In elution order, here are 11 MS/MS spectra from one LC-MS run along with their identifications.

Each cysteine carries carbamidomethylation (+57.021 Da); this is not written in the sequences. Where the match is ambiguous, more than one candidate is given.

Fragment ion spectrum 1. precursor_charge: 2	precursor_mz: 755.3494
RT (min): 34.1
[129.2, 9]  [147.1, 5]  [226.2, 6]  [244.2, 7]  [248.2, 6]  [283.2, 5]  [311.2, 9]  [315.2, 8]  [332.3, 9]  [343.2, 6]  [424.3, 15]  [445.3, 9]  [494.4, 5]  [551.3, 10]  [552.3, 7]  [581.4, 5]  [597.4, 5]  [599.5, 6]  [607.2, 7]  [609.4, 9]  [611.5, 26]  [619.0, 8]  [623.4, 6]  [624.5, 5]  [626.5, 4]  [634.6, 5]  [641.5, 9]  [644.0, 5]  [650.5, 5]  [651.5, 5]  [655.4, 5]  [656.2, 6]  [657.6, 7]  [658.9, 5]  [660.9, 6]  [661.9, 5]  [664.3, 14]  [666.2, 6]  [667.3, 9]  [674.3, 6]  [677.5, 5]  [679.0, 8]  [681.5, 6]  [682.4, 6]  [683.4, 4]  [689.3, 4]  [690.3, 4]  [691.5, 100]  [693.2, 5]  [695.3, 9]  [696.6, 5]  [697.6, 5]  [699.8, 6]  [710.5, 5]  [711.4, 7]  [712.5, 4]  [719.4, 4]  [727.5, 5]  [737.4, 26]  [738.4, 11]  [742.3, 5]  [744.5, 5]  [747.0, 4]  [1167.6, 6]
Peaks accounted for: 147.1: y1; 248.2: y2; 494.4: y4; 609.4: y5; 1167.6: y10; 244.2: b2; 343.2: b3; 129.2: y1-H2O; 693.2: y6-NH3; 226.2: b2-H2O; 655.4: b6-NH3; 315.2: a3
Best hit: DKVSNQQTDDMTK
Reliability: 0.90
Elemental formula: C59H100N18O26S
Explained intensity: 14%
Order not shown by the fragments: D1-K2, S4-T8, D10-M11

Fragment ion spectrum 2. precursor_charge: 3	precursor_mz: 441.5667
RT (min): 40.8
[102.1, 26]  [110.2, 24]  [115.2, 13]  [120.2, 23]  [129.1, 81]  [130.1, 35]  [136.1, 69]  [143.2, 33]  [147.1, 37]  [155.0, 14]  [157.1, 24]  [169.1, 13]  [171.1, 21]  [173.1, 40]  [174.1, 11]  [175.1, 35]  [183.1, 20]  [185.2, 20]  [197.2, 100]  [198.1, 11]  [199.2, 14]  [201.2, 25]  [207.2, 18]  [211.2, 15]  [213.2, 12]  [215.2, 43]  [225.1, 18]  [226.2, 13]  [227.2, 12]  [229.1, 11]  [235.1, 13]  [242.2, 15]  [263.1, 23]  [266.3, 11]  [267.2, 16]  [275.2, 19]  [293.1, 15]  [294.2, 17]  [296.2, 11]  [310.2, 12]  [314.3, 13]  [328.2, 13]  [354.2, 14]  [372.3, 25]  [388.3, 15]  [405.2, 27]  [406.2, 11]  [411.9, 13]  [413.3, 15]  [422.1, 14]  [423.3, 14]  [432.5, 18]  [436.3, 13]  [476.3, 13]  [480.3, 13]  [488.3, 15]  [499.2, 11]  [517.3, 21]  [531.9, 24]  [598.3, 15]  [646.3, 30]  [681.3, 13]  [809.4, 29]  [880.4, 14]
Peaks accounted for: 147.1: y1; 275.2: y2; 388.3: y3; 517.3: y4; 646.3: y5; 809.4: y6; 405.2: y6++; 880.4: y7; 476.3: y8++; 129.1: y1-H2O; 225.1: b2-H2O; 102.1: a1; 215.2: a2; 136.1: immonium Y
Best hit: EIEAAYEELKK
Reliability: 0.99
Elemental formula: C59H95N13O21
Explained intensity: 32%
Order not shown by the fragments: E1-E3

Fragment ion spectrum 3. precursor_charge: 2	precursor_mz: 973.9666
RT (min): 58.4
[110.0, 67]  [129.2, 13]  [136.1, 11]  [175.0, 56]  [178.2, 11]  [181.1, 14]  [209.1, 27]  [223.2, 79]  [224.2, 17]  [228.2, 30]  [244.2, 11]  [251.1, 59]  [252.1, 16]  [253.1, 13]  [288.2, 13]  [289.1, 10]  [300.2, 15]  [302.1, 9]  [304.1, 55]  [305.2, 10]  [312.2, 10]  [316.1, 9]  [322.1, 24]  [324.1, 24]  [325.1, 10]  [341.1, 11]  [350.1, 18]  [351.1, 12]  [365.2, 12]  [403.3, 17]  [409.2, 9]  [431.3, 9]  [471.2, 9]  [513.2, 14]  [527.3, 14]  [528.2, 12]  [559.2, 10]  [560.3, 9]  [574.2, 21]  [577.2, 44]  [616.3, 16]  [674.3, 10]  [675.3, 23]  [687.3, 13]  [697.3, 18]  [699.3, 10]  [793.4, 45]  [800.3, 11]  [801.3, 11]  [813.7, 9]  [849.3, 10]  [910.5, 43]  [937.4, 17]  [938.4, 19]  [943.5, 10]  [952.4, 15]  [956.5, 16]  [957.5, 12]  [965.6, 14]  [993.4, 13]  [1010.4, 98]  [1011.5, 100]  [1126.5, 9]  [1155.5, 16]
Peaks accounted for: 175.0: y1; 289.1: y2; 513.2: y4; 699.3: y5; 800.3: y6; 1010.4: y8; 687.3: y11++; 251.1: b2; 322.1: b3; 574.2: b5; 937.4: b8; 409.2: y3-NH3; 304.1: b3-H2O; 223.2: a2
Best hit: HIAHDFTDPLTWSHNR
Reliability: 0.99
Elemental formula: C87H123N27O25
Explained intensity: 34%
Order not shown by the fragments: H1-I2, H4-D5, F6-D8, P9-L10, S13-H14

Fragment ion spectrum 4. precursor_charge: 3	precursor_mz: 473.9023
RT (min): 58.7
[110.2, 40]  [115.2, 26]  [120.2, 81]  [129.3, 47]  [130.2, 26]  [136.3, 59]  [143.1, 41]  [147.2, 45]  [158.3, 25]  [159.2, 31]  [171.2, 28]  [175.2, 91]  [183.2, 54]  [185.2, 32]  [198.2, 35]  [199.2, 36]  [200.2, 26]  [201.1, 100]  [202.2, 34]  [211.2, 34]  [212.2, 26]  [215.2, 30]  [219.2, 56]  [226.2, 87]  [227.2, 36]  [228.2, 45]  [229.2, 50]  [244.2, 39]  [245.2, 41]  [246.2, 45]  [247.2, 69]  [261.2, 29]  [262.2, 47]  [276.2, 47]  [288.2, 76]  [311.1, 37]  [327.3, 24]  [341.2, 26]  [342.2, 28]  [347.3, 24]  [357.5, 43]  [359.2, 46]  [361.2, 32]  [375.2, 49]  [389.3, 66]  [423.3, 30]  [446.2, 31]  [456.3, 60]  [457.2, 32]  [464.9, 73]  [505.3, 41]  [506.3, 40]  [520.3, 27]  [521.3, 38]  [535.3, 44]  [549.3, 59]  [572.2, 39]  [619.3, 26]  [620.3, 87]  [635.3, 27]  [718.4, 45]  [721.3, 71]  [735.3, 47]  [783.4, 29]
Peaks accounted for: 175.2: y1; 276.2: y2; 389.3: y3; 549.3: y4; 620.3: y5; 735.3: y6; 244.2: b2; 572.2: b5; 783.4: b7-NH3
Best hit: ENITNLDACITR
Reliability: 0.99
Elemental formula: C57H98N18O22S
Explained intensity: 18%
Order not shown by the fragments: E1-N2, I3-N5

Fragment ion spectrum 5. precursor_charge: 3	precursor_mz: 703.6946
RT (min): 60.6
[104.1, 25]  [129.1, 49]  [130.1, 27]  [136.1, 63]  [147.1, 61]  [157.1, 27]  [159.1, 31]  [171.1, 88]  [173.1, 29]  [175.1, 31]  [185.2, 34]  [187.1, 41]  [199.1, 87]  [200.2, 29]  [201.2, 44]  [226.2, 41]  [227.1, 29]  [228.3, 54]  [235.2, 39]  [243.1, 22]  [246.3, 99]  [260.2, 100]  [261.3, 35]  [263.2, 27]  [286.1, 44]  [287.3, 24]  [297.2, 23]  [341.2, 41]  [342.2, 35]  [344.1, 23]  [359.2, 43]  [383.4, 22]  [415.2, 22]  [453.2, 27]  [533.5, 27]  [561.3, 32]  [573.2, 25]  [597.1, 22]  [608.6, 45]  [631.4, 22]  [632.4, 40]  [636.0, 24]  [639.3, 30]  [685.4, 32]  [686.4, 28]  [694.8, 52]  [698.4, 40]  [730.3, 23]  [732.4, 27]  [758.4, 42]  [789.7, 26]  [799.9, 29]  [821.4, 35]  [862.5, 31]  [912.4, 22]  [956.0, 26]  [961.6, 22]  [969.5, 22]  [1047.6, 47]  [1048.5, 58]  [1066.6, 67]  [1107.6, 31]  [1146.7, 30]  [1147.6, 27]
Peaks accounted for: 147.1: y1; 246.3: y2; 561.3: y5; 698.4: y6; 969.5: y9; 1066.6: y10; 799.9: y15++; 912.4: y17++; 956.0: y18++; 199.1: b2; 286.1: b3; 129.1: y1-H2O; 344.1: y3-NH3; 171.1: a2
Best hit: VVSPQAM[Oxidation]ENAPASLHSLDVK
Reliability: 0.99
Elemental formula: C90H149N25O31S
Explained intensity: 29%
Order not shown by the fragments: P4-Q5, A6-A10, A12-L14, S16-D18

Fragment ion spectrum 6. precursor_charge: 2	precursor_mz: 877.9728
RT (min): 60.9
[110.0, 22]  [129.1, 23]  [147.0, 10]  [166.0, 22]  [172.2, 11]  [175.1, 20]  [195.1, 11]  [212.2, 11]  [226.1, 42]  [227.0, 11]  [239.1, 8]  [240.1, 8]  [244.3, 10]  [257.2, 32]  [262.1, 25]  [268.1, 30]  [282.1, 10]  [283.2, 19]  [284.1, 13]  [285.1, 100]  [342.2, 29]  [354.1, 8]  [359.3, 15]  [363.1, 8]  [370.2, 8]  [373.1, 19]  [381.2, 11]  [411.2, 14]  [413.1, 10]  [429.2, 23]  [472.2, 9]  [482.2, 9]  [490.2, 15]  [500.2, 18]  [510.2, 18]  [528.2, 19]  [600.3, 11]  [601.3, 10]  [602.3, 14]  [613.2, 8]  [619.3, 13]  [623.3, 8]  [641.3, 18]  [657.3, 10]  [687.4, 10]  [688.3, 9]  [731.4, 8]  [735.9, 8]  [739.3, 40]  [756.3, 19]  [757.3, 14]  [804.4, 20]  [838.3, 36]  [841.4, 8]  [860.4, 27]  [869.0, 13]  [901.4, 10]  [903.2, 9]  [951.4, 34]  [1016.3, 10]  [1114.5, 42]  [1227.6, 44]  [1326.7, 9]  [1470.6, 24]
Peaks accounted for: 175.1: y1; 359.3: y3; 602.3: y5; 739.3: y6; 838.3: y7; 951.4: y8; 1114.5: y9; 1227.6: y10; 1326.7: y11; 1470.6: y13; 735.9: y13++; 285.1: b2; 429.2: b4; 528.2: b5; 641.3: b6; 804.4: b7; 510.2: b5-H2O; 623.3: b6-H2O; 257.2: a2; 500.2: a5; 613.2: a6; 342.2: b3 or y3-NH3; 869.0: p-H2O++; 110.0: immonium H
Best hit: FHGSVLYLVHNEALR
Reliability: 0.99
Elemental formula: C81H123N23O21
Explained intensity: 53%
Order not shown by the fragments: F1-H2, G3-S4, N11-E12, A13-L14

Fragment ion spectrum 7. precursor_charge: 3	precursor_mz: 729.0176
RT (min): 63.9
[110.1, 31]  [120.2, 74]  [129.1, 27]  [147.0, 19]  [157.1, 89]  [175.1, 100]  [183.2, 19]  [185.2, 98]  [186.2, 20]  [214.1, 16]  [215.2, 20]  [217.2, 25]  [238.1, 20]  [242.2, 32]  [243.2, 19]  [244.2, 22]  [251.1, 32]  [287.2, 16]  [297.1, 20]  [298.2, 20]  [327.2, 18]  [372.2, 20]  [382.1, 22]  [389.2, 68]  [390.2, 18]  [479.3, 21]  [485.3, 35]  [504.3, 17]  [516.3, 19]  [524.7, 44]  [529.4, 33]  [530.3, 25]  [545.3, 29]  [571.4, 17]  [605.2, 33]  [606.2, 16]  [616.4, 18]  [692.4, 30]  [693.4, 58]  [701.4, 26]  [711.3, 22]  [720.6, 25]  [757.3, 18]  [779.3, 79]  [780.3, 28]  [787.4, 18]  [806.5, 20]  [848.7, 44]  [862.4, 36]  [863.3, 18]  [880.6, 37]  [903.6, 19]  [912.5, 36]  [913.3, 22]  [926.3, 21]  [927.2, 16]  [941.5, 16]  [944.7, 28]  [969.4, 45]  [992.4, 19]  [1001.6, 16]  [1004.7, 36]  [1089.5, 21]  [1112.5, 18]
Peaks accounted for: 175.1: y1; 389.2: y3; 504.3: y4; 605.2: y5; 692.4: y6; 779.3: y7; 926.3: y8; 880.6: y15++; 944.7: y16++; 185.2: b2; 941.5: b8; 372.2: y3-NH3; 545.3: a5; 701.4: a6; 157.1: a2 or y1-H2O; 1112.5: b10 or y10-H2O; 120.2: immonium F; 390.2: y3 isotope; 606.2: y5 isotope; 780.3: y7 isotope
Best hit: LALQFRPDNGFM[Oxidation]SSTDVDR
Reliability: 0.99
Elemental formula: C93H145N27O32S
Explained intensity: 43%
Order not shown by the fragments: L1-A2, F5-D8, N9-F11, V17-D18

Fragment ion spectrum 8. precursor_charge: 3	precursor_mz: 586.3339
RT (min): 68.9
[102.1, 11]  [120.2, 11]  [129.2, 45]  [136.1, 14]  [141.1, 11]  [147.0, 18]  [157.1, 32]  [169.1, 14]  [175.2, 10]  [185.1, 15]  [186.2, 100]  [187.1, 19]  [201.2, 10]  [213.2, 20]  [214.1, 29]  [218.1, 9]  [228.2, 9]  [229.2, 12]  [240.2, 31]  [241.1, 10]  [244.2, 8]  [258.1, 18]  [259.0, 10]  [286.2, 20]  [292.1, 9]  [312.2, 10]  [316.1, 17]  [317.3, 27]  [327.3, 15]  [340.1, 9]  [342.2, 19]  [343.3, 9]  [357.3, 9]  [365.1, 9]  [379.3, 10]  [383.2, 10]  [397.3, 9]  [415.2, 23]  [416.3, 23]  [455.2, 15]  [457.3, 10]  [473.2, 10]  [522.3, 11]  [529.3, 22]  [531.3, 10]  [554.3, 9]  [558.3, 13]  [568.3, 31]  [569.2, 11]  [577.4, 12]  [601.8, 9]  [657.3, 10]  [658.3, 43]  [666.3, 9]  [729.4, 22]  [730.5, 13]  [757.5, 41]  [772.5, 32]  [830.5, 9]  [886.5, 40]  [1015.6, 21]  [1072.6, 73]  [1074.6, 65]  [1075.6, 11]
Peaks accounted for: 147.0: y1; 218.1: y2; 531.3: y5; 729.4: y7; 830.5: y8; 1074.6: y10; 601.8: y11++; 772.5: y14++; 214.1: b2; 327.3: b3; 342.2: b6++; 129.2: y1-H2O; 554.3: b10-H2O++; 186.2: a2; 666.3: y12++ or b6-NH3; 120.2: immonium F; 730.5: y7 isotope; 1075.6: y10 isotope
Best hit: NVLVEKPFTPTLAEAK
Reliability: 0.99
Elemental formula: C81H133N19O24
Explained intensity: 35%
Order not shown by the fragments: N1-V2, V4-E5, P7-F8, P10-T11, L12-E14

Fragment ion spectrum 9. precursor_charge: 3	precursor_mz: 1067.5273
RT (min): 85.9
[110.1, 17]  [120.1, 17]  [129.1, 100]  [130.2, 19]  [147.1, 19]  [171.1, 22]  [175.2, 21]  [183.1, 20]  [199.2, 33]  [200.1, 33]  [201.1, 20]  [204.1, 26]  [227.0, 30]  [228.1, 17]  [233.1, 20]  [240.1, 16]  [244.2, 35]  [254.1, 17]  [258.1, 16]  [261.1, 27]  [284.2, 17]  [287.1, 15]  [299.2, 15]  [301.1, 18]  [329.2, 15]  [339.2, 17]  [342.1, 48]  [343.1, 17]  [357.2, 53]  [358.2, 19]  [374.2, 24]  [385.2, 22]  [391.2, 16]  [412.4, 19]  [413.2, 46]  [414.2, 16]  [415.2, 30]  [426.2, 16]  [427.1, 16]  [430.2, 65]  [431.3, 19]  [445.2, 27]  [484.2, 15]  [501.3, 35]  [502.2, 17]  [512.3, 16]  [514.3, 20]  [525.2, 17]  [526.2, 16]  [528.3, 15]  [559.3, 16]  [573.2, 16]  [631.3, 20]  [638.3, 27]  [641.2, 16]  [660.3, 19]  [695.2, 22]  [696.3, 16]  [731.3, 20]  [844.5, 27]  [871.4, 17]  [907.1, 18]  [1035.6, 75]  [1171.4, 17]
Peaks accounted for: 147.1: y1; 204.1: y2; 430.2: y4; 501.3: y5; 638.3: y6; 287.1: b3; 660.3: b6; 731.3: b7; 844.5: b8; 129.1: y1-H2O; 413.2: y4-NH3; 484.2: y5-NH3; 110.1: immonium H; 120.1: immonium F; 414.2: y4-NH3 isotope; 431.3: y4 isotope
Best hit: SAKPYLALNCASIPEDAVESELFGHAPEGK
Reliability: 0.90
Elemental formula: C141H218N36O47S
Explained intensity: 31%
Order not shown by the fragments: S1-K3, P4-L6, N9-G24, P27-E28

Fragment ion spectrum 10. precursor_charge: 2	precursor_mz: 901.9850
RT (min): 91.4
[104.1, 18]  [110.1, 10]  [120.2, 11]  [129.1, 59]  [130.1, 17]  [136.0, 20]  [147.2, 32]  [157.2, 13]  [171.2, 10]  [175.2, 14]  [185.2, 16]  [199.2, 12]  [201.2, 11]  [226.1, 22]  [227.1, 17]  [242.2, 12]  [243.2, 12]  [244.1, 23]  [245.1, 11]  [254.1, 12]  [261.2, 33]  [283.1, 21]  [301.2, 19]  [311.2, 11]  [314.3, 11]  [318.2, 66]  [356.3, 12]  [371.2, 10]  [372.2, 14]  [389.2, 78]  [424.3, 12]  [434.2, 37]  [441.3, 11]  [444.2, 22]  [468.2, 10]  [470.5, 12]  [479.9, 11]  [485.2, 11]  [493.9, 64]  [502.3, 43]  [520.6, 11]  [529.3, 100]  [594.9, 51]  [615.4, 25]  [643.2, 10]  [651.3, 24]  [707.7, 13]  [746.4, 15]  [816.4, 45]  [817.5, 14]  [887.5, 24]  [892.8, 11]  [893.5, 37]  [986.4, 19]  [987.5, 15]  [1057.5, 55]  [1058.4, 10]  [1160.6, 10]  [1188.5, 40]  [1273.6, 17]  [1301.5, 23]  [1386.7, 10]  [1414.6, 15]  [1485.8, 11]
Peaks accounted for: 147.2: y1; 261.2: y2; 318.2: y3; 389.2: y4; 502.3: y5; 615.4: y6; 746.4: y7; 817.5: y8; 987.5: y10; 434.2: b3; 816.4: b7; 887.5: b8; 444.2: b8++; 986.4: b9; 493.9: b9++; 1057.5: b10; 529.3: b10++; 1188.5: b11; 594.9: b11++; 1301.5: b12; 651.3: b12++; 1414.6: b13; 1485.8: b14; 129.1: y1-H2O; 243.2: y2-H2O; 244.1: y2-NH3; 301.2: y3-NH3; 371.2: y4-H2O; 372.2: y4-NH3; 485.2: y5-NH3; 1160.6: a11; 104.1: immonium M; 136.0: immonium Y; 1058.4: b10 isotope
Best hit: NYRPVADAVAMLLAGNK
Reliability: 0.99
Elemental formula: C79H131N23O23S
Explained intensity: 72%
Order not shown by the fragments: N1-R3, P4-D7

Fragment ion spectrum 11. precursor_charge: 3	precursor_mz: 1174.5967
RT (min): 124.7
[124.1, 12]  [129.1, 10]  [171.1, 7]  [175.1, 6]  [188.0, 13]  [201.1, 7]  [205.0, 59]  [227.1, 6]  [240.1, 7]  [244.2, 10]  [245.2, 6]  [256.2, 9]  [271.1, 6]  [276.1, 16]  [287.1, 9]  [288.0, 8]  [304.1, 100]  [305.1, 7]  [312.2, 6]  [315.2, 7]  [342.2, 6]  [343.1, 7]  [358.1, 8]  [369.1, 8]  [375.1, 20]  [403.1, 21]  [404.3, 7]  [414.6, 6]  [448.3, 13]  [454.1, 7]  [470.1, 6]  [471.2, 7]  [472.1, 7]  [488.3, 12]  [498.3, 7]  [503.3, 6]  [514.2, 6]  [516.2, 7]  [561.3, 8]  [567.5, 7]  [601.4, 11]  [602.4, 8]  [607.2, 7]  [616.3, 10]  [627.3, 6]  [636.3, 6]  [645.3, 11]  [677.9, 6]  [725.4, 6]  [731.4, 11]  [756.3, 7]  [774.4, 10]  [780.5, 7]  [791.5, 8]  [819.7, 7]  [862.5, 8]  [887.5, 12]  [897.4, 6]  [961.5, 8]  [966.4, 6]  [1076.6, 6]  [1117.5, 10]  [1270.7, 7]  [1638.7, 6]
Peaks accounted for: 448.3: y4; 561.3: y5; 731.4: y7; 862.5: y8; 961.5: y9; 1076.6: y10; 1270.7: y12; 791.5: y15++; 1638.7: y16; 205.0: b2; 304.1: b3; 403.1: b4; 645.3: b12++; 129.1: y1-H2O; 343.1: y3-H2O; 188.0: b2-NH3; 287.1: b3-NH3; 276.1: a3; 375.1: a4; 1117.5: y21++ or b21-H2O++; 404.3: b4 isotope
Best hit: GM[Oxidation]VVPGTLFEELGFNYIGPVDGHDVMGLISTLK
Reliability: 0.90
Elemental formula: C160H249N37O48S2
Explained intensity: 53%
Order not shown by the fragments: G1-M2, P5-L12, G13-I17, P19-D21, G22-H23, G27-L28, S30-K33

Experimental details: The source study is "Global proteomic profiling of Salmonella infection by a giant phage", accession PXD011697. The sample under study is from Salmonella phage SPN3US. Conditions of this sample: material: cells; medium: M9CA medium with glucose. Digestion protease: trypsin. Measured on Orbitrap Fusion Lumos. Fragment tolerance: 0.5 m/z.